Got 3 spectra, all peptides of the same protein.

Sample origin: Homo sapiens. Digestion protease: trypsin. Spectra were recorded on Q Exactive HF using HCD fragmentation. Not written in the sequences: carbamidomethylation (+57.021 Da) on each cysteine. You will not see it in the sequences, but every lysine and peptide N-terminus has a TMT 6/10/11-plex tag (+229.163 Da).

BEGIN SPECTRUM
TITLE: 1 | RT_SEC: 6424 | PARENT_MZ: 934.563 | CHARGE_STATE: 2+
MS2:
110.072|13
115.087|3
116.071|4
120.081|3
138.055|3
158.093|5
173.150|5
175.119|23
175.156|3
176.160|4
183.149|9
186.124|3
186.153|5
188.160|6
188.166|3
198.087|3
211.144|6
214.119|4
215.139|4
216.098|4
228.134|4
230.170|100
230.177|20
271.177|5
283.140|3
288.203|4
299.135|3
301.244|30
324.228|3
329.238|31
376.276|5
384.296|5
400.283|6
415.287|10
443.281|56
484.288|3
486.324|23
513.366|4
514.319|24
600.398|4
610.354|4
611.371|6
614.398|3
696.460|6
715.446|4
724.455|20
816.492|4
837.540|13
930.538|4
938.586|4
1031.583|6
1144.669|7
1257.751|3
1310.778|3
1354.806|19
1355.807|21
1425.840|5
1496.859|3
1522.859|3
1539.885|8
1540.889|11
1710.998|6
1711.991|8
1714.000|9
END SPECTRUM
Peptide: VNAPILTNTTLNVIR
Assignment confidence: firm, 99%
Could also be: nothing close
Assigned peaks: 175.12 y1 +R, 288.20 y2 +I, 614.40 y5 +LNV, 715.45 y6 +T, 816.49 y7 +T, 930.54 y8 +N, 1031.58 y9 +T, 1144.67 y10 +L, 1257.75 y11 +I, 1354.81 y12 +P, 1425.84 y13 +A, 1539.89 y14 +N, 329.24 b1 +V, 443.28 b2 +N, 514.32 b3 +A, 611.37 b4 +P, 724.46 b5 +I, 837.54 b6 +L, 938.59 b7 +T, 158.09 y1-NH3, 271.18 y2-NH3, 484.29 y4-NH3, 1522.86 y14-NH3, 301.24 a1, 415.29 a2, 486.32 a3, 696.46 a5, 183.15 int(PI-CO), 186.12 int(NV-CO), 198.09 int(TN-H2O), 211.14 int(PI), 214.12 int(NV), 215.14 int(LT), 216.10 int(TN), 228.13 int(LN), 283.14 int(NAP), 324.23 int(PIL), 230.17 tag ion, 1355.81 y12 isotope, 1540.89 y14 isotope

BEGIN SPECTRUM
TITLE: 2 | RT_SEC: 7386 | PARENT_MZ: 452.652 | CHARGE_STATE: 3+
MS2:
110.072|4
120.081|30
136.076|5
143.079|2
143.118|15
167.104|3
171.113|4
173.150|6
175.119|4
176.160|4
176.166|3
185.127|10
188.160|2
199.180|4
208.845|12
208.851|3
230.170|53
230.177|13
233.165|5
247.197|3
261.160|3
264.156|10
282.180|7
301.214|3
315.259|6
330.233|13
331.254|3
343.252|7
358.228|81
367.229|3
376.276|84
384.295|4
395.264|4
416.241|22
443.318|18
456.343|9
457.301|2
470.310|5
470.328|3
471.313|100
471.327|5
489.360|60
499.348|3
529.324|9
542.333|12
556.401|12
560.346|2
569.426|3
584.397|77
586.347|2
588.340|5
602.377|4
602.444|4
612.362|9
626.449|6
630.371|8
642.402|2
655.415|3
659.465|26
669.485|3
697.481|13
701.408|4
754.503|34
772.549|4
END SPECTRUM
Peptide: QLLIGLLK
Assignment confidence: firm, 99%
Could also be: nothing close
Assigned peaks: 376.28 y1 +K, 489.36 y2 +L, 602.44 y3 +L, 659.47 y4 +G, 330.23 y4++, 772.55 y5 +I, 443.32 y6++ +L, 358.23 b1 +Q, 471.31 b2 +L, 584.40 b3 +L, 697.48 b4 +I, 754.50 b5 +G, 556.40 a3, 669.49 a4, 143.12 int(IG-CO), 171.11 int(IG), 230.17 tag ion

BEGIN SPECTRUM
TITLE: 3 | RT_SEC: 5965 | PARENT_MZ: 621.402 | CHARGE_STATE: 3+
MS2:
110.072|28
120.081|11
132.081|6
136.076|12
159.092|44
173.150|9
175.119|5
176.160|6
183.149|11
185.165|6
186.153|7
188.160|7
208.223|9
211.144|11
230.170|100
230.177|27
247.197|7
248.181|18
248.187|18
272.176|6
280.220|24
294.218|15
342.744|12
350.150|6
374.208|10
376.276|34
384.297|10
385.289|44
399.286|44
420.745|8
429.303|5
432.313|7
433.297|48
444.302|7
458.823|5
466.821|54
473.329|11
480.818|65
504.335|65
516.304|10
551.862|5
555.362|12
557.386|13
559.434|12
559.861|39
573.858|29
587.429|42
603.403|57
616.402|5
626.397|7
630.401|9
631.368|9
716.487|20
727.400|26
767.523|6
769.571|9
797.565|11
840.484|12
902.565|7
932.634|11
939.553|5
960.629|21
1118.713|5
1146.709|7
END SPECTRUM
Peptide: KPIYWIVAGK
Assignment confidence: firm, 99%
Could also be: nothing close
Assigned peaks: 376.28 y1 +K, 433.30 y2 +G, 504.34 y3 +A, 603.40 y4 +V, 716.49 y5 +I, 902.57 y6 +W, 587.43 b1 +K, 294.22 b1++, 342.74 b2++ +P, 797.57 b3 +I, 399.29 b3++, 960.63 b4 +Y, 480.82 b4++, 1146.71 b5 +W, 573.86 b5++, 630.40 b6++ +I, 559.43 a1, 769.57 a3, 932.63 a4, 1118.71 a5, 183.15 int(PI-CO), 211.14 int(PI), 350.15 int(YW), 374.21 int(PIY), 136.08 Imm-Y, 159.09 Imm-W, 230.17 tag ion

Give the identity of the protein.
Syndetin (VPS50, Q96JG6).

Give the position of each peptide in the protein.
QLLIGLLK (165-172), VNAPILTNTTLNVIR (602-616), KPIYWIVAGK (778-787).

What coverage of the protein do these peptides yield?
A total of 33 of 964 residues (3%).